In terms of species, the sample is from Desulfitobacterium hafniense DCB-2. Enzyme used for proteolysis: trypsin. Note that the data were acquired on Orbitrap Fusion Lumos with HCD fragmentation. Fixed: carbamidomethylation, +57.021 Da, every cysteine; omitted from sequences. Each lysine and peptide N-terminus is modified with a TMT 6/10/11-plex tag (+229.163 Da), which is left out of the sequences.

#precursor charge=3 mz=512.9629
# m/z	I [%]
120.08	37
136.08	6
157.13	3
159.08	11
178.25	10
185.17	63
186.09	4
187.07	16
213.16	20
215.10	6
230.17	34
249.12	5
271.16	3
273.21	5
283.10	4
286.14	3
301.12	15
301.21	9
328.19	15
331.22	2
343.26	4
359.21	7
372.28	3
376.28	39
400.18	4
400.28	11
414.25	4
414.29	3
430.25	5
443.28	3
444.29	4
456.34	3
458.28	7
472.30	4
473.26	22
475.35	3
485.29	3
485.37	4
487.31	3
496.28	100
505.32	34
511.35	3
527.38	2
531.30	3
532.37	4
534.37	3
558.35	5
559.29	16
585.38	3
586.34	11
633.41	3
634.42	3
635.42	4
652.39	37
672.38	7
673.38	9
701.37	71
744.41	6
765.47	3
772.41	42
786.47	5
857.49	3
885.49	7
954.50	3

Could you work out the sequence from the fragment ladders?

The precursor m/z of 512.9629 at charge 3+ translates to a neutral mass of 1535.867 Da.

y fragments, read from the C-terminus, starting with one water and one proton (19.018):
y1 376.28: +357.26 = K(+229.16)
y2 505.32: +129.04 = E
y3 652.39: +147.07 = F
y4 765.47: +113.08 = L/I
From the last y ion to the intact peptide (MH+): 771.40 = an unread stretch

Reading from the N-terminal end, the b series starts at a proton (1.007):
b1 359.21: +358.20 = E with the terminal +229.16
b2 473.26: +114.05 = N
b3 586.34: +113.08 = L/I
b4 701.37: +115.03 = D
b5 772.41: +71.04 = A
b6 885.49: +113.08 = L/I
Taking water and the last b ion from MH+ leaves 633.37 = an unread stretch

Match: ENIDAIFEK, calculated mass 1535.860 Da. Note that the steps do not separate L from I.

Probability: 0.99
Matched peaks: 376.28 [y1]; 505.32 [y2]; 652.39 [y3]; 765.47 [y4]; 359.21 [b1]; 473.26 [b2]; 586.34 [b3]; 701.37 [b4]; 772.41 [b5]; 885.49 [b6]; 487.31 [y2-H2O]; 331.22 [a1]; 558.35 [a3]; 744.41 [a5]; 857.49 [a6]; 159.08 [internal DA-CO]; 187.07 [internal DA]; 120.08 [F immonium]; 230.17 [tag ion]
Likely also present: AEEILVDANGAVTGVK, 4+, precursor 511.80. Ions: 430.25 [b2]; 475.35 [y2]; 532.37 [y3]; 559.29 [b3]; 633.41 [y4]; 672.38 [b4]